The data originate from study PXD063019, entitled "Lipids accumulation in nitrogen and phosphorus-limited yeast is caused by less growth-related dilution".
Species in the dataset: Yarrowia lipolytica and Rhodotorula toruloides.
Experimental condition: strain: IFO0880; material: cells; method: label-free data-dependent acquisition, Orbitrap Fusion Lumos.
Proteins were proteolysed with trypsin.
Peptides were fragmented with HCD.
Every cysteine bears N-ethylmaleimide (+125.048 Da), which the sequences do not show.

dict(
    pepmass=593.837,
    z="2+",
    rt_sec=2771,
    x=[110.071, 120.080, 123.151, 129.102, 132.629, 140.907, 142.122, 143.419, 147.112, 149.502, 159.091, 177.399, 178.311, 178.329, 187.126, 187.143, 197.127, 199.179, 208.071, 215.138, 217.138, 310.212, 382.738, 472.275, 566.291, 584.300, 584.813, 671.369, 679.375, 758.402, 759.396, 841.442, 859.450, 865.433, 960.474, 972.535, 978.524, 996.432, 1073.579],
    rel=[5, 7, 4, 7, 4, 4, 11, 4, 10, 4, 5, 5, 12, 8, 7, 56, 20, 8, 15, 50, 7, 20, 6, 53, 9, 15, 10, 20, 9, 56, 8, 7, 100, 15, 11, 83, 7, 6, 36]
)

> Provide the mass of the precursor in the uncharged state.
That works out to 1185.659 Da: (m/z − 1.00728) × 2.

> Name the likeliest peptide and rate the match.
ITITSAQPLDK
Probability: 0.99

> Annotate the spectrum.
129.102 [y1-H2O], 147.112 [y1], 187.143 [a2], 197.127 [b2-H2O], 215.138 [b2], 310.212 [b3-H2O], 472.275 [y4], 671.369 [y6], 758.402 [y7], 841.442 [y8-H2O], 859.450 [y8], 972.535 [y9], 1073.579 [y10]

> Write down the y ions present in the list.
y1, y4, y6, y7, y8, y9 and y10.

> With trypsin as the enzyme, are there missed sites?
No.